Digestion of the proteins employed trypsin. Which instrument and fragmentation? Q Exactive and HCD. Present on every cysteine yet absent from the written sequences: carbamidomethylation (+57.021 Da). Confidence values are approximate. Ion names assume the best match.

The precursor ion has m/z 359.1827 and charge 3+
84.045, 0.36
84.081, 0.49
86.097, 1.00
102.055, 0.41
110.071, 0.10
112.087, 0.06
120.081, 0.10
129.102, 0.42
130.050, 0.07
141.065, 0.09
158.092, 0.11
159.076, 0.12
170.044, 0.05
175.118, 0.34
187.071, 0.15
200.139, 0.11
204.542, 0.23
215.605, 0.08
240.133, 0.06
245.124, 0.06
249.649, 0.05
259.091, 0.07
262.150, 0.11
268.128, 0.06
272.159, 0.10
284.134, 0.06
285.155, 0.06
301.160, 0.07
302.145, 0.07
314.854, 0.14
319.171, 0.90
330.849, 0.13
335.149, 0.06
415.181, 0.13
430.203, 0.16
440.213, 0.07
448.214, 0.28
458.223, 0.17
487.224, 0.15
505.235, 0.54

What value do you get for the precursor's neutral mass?
M = (m/z − 1.00728) × 3 = 1074.526 Da.

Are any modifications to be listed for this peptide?
No modifications to list.

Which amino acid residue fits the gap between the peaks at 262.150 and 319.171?
They sit 57.021 apart, and that matches glycine (G) (residue mass 57.021).

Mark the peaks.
{"y1": 175.12, "y2": 262.15, "y3": 319.17, "y4": 448.21, "y5": 505.24, "b2": 200.14, "b4": 458.22, "y1-17": 158.09, "y2-17": 245.12, "y3-18": 301.16, "y3-17": 302.15, "y4-18": 430.20, "y4-18^2": 215.61, "y5-18": 487.22, "b4-18": 440.21, "int GE-28": 159.08, "int GE": 187.07, "int EE": 259.09, "Imm-E-18": 84.05, "Imm-K-17": 84.08, "Imm-L/I": 86.10, "Imm-E": 102.06, "Imm-R-17": 112.09}

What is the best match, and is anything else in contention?
AKEELGEGSR (confidence 0.98)

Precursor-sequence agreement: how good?
Expected m/z 359.1841; deviation -4.0 ppm.

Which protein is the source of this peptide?
Trimeric intracellular cation channel type A (Tmem38a, Q3TMP8), residues 281 to 290.

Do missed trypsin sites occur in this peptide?
1 missed, following K2.